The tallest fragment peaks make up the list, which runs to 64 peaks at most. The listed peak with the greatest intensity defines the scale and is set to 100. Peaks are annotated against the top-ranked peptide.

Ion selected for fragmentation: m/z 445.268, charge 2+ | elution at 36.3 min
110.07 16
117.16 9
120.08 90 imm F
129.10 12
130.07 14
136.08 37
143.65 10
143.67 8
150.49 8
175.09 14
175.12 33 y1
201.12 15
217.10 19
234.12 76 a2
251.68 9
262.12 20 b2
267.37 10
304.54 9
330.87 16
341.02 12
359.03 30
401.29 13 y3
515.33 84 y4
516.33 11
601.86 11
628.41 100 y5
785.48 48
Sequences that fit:
- NFLNLLR [highly likely]
PTMs: none | Molecular formula: C41H68N12O10 | Calculated mass: 888.5181 Da | Neutral mass: 888.521 Da

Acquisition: Sample conditions: organism: Plasmodium falciparum; strain: NF54; extract: streptavidin pull-down of biotinylated proteins; method: nanoLC-MS/MS Orbitrap Exploris 480 DDA positive mode. The enzyme used for digestion was trypsin. The method of fragmentation was HCD.